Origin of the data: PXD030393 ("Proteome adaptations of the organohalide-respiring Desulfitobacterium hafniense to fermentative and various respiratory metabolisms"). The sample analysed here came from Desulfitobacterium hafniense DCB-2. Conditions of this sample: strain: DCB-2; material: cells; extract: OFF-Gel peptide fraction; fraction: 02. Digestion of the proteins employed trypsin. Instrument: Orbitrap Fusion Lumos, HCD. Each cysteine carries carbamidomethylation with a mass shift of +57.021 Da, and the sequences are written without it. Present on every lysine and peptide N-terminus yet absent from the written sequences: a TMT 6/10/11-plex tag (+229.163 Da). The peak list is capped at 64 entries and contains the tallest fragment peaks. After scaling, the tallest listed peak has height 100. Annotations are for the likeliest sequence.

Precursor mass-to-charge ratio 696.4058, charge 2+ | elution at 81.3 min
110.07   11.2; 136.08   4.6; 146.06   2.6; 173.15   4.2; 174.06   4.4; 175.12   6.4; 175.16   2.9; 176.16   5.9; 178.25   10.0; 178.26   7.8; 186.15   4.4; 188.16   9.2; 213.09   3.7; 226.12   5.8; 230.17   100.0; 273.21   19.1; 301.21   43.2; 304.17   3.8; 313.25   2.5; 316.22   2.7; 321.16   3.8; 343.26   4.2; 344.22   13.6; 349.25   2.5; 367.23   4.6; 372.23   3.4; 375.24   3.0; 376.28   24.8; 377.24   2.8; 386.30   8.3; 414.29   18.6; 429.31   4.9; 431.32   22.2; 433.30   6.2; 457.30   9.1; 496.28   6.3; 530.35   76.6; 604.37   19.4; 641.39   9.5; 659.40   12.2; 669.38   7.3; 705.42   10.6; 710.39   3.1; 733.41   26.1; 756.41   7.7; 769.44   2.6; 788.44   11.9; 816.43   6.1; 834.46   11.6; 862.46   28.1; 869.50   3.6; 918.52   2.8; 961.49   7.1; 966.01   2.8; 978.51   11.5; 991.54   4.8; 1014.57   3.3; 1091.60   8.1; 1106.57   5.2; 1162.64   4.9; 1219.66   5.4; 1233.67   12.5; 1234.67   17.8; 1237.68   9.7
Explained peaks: whole tag at 230.17 | a1+ at 273.21 | b1+ at 301.21 | int LW[Trp->Kynurenin] at 304.17 | y1+ at 376.28 | a2+ at 386.30 | b2+ at 414.29 | y2+ at 433.30 | y3+ at 530.35 | b3+ at 604.37 | y4-H2O+ at 641.39 | y4+ at 659.40 | a4+ at 705.42 | b4+ at 733.41 | y5+ at 788.44 | a5+ at 834.46 | b5+ at 862.46 | y6-NH3+ at 961.49 | y6+ at 978.51 | y7+ at 1091.60
Candidate peptides:
#1 ALW[Trp->Kynurenin]EEPGK, probability 90%
Modifications: oxidation to kynurenine on W3 | Mass error: +7.8 ppm | Bond coverage: 7 of 7 | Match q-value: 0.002 | Source protein: Tryptophan--tRNA ligase (Dhaf_3426, B8FPL2) | Species: Desulfitobacterium hafniense | Measured neutral mass: 1390.797 Da | Residues the ladder does not order: none